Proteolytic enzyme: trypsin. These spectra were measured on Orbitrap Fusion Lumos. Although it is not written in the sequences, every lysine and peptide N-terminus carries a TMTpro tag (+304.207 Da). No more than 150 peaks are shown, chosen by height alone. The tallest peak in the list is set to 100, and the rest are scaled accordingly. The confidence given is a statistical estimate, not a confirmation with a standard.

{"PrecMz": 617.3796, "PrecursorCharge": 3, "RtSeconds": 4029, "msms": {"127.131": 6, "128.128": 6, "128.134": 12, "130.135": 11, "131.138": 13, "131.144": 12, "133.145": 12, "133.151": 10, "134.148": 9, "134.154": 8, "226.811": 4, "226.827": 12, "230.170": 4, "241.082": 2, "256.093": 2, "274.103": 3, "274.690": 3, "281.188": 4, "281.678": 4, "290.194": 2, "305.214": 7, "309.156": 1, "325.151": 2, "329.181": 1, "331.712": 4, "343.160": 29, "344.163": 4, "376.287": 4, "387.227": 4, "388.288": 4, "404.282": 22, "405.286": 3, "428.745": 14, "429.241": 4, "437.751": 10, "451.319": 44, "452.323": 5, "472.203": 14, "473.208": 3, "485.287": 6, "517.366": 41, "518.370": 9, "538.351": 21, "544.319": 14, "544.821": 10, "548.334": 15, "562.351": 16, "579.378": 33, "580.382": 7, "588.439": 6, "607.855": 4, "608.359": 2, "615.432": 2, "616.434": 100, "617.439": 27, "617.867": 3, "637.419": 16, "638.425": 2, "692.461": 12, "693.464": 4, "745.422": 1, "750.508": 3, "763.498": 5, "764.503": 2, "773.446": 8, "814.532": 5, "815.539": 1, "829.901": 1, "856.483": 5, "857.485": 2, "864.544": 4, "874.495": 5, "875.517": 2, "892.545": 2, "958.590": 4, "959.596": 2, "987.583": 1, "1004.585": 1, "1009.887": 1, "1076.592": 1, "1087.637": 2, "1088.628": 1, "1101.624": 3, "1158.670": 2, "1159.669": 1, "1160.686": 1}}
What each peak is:
- y1, 451.319
- b2, 517.366
- y2, 579.378
- internal P(+15.99)TQ, 343.160
- b1, 404.282
- y2-17, 562.351
- internal P(+15.99)TQE, 472.203
- reporter ion, 131.138
- reporter ion, 131.144
- y3, 692.461
- reporter ion, 128.134
- reporter ion, 133.145
- reporter ion, 130.135
- reporter ion, 133.151
- reporter ion, 134.148
- b2 isotope, 518.370
- reporter ion, 134.154
- cleaved tag, 305.214
- y2 isotope, 580.382
- reporter ion, 127.131
- reporter ion, 128.128
- a3, 588.439
- y1 isotope, 452.323
- y4, 763.498
- a1, 376.287
- b6, 958.590
- internal P(+15.99)TQ isotope, 344.163
- y3 isotope, 693.464
- y2-17^2+, 281.678
- internal P(+15.99)TQE isotope, 473.208
- b1 isotope, 405.286
- b7, 1087.637
- y5, 892.545
- y2^2+, 290.194
- internal P(+15.99)TQ-18, 325.151
- b6 isotope, 959.596
- b8, 1158.670
- y4 isotope, 764.503
- y5-17, 875.517
- b8 isotope, 1159.669
Match: VLVP(+15.99)TQEAIQK, probability 50%
Neutral mass: 1849.117 Da